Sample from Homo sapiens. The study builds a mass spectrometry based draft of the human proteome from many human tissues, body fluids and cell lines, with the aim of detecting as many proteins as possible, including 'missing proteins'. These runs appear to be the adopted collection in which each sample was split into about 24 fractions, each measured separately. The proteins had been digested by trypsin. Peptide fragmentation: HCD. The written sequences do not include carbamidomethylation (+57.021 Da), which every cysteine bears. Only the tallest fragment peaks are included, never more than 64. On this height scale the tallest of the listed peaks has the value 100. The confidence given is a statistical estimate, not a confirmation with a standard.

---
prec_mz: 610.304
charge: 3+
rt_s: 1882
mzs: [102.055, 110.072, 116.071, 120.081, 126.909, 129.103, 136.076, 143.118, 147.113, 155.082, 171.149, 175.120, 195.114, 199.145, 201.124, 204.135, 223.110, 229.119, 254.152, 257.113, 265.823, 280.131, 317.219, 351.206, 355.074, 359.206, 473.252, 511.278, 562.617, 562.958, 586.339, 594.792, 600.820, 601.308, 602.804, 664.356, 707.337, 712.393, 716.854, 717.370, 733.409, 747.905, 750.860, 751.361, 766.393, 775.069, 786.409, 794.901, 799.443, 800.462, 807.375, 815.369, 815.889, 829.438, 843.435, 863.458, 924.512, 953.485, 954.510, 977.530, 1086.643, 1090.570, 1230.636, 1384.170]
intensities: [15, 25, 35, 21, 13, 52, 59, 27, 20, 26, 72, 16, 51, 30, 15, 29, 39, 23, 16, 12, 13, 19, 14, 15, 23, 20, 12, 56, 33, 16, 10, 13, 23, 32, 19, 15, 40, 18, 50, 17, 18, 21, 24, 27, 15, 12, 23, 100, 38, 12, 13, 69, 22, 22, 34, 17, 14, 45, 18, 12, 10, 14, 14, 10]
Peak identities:
m/z 175.12: y1
m/z 359.21: y3
m/z 473.25: y4
m/z 586.34: y5
m/z 733.41: y6
m/z 953.49: y8
m/z 1090.57: y9
m/z 602.80: y10++
m/z 716.85: y12++
m/z 766.39: y13++
m/z 794.90: y14++
m/z 843.44: y15++
m/z 223.11: b2-H2O
m/z 280.13: b3-H2O
m/z 116.07: a1
m/z 254.15: int PGV
m/z 102.06: imm E
m/z 110.07: imm H
m/z 120.08: imm F
m/z 136.08: imm Y
Match: (ac)-TPGVVENHGYFLNPSR
Chance of being right: 0.99
Modifications: acetylation on the N-terminus | Formula: C82H121N23O25 | Matched intensity: 35% | Cleavages seen: 12 of 15 | From protein: Ubiquitin conjugation factor E4 A (UBE4A, Q14139) | Neutral mass: 1827.890 Da